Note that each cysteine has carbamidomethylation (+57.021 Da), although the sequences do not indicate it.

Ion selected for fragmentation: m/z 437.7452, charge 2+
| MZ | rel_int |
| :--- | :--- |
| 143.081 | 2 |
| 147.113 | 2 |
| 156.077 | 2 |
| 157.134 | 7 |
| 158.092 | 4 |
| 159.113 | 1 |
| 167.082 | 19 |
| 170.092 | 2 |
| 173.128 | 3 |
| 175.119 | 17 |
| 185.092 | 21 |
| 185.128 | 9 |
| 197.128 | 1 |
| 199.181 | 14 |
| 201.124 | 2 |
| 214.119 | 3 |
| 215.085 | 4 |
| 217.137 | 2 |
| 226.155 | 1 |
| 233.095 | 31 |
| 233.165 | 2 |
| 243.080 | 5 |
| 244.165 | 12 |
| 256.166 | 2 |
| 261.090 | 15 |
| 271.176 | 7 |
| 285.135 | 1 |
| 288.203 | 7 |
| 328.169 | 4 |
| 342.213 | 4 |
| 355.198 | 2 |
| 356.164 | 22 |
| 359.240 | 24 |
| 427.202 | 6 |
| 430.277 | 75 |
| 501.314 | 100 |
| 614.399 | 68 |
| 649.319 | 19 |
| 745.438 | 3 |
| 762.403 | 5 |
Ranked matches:
1. EMLAAALR | very strong
Calculated mass: 873.4742 Da
Precursor mass error: +1.9 ppm
Intensity explained: 77%
Source protein: Transcription elongation factor A protein 1 (Tcea1, P10711)
Protein positions: 146-153
Protein's organism: Mus musculus
Observed mass: 873.476 Da
Fragment assignments: 143.081: AA internal, 157.134: LA-CO internal, 158.092: y1-NH3+, 175.119: y1+, 185.128: LA internal, 214.119: AAA internal, 233.095: a2+, 243.080: b2-H2O+, 256.166: LAA internal, 261.090: b2+, 271.176: y2-NH3+, 288.203: y2+, 342.213: y3-NH3+, 356.164: b3-H2O+, 359.240: y3+, 427.202: b4-H2O+, 430.277: y4+, 501.314: y5+, 614.399: y6+, 745.438: y7+

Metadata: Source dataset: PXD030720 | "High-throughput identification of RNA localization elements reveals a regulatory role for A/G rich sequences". The sample was obtained from Mus musculus. The sample: material: RNA pull-down eluate from differentiated neuronal cell lysate; extract: desthiobiotinylated RNA affinity purification. The digestion used trypsin. Spectra were acquired on Q Exactive HF. Processing: isotope clusters collapsed and converted to charge 1; other peaks left as measured.